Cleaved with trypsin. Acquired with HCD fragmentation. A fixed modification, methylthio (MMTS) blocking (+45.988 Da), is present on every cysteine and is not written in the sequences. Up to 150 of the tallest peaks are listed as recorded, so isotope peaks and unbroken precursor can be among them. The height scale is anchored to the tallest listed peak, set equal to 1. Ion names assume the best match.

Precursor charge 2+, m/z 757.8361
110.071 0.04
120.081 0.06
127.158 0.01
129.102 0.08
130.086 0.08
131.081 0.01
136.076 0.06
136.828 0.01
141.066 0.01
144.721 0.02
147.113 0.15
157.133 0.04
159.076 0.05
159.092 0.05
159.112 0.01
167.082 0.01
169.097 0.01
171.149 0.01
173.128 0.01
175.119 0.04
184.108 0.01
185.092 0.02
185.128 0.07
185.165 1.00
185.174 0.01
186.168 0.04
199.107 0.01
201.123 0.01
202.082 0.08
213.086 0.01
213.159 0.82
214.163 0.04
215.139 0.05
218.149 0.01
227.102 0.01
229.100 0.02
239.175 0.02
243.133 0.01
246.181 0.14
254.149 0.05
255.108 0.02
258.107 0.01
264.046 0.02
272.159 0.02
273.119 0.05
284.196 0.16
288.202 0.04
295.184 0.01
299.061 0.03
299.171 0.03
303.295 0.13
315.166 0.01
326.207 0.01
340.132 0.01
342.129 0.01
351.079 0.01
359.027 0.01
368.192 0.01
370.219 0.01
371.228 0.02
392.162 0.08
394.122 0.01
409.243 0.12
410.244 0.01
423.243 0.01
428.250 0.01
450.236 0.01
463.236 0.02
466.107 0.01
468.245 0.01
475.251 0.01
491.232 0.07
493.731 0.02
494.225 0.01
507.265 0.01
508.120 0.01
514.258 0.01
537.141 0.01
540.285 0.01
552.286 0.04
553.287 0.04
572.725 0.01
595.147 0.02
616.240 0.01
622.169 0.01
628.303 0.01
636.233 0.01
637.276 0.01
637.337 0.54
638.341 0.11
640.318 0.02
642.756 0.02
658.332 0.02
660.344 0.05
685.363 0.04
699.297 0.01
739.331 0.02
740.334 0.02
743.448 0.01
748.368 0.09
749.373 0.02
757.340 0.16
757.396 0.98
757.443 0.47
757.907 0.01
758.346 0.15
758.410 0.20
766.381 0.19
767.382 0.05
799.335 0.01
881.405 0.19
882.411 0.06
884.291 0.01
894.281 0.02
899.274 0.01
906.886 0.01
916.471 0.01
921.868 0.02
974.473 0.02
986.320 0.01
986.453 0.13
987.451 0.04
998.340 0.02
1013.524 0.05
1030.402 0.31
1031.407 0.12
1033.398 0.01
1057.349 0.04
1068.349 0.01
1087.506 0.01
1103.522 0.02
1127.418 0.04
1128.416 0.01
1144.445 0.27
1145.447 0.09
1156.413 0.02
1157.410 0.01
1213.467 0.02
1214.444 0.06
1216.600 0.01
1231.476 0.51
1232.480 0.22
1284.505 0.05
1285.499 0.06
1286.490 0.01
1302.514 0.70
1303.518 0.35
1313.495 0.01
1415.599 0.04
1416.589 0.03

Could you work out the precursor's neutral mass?
From (m/z − 1.00728) × 2 we get 1513.658 Da.

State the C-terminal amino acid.
The residue is lysine (K).

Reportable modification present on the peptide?
No reportable modification.

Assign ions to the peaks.
129.102 (y1-H2O) | 130.086 (y1-NH3) | 131.081 (int AS-CO) | 136.076 (imm Y) | 141.066 (int AS-H2O) | 147.113 (y1) | 157.133 (int LA-CO) | 159.076 (int AS) | 185.128 (int LA) | 185.165 (a2) | 186.168 (a2 M+1) | 199.107 (int EP-CO) | 202.082 (int SN) | 213.159 (b2) | 214.163 (b2 M+1) | 227.102 (int EP) | 229.100 (int PM) | 246.181 (y2) | 254.149 (int LAS-H2O) | 255.108 (int ASN-H2O) | 264.046 (int NC) | 272.159 (int LAS) | 273.119 (int ASN) | 284.196 (b3) | 342.129 (int DEP) | 351.079 (int SNC) | 371.228 (b4) | 392.162 (int PMY) | 409.243 (y3) | 410.244 (y3 M+1) | 466.107 (int SNCD) | 468.245 (b5-NH3) | 491.232 (int PMYV) | 540.285 (y4) | 572.725 (y9^2) | 616.240 (y10^2) | 637.337 (y5) | 638.341 (y5 M+1) | 642.756 (y11-H2O^2) | 699.297 (y12-H2O^2) | 748.368 (y6-H2O) | 749.373 (y6-H2O M+1) | 766.381 (y6) | 767.382 (y6 M+1) | 881.405 (y7) | 882.411 (y7 M+1) | 1030.402 (y8) | 1031.407 (y8 M+1) | 1127.418 (y9-NH3) | 1128.416 (y9-NH3 M+1) | 1144.445 (y9) | 1145.447 (y9 M+1) | 1213.467 (y10-H2O) | 1214.444 (y10-NH3) | 1231.476 (y10) | 1232.480 (y10 M+1) | 1284.505 (y11-H2O) | 1285.499 (y11-H2O M+1) | 1302.514 (y11) | 1303.518 (y11 M+1) | 1415.599 (y12)

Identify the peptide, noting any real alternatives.
VLASNCDEPMYVK
Chance of being right: 99%

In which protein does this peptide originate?
Small ribosomal subunit protein eS12 (Rps12, P63323), residues 51 to 63.

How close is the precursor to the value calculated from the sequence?
From the calculated m/z, 757.8380, an error of -2.5 ppm follows.

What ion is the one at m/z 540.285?
Peak m/z 540.285 -> y4: the last 4 residues (MYVK), charge 1+.

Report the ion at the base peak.
m/z 185.165 is identified as a2, representing the first 2 residues (VL), charge 1+, minus CO.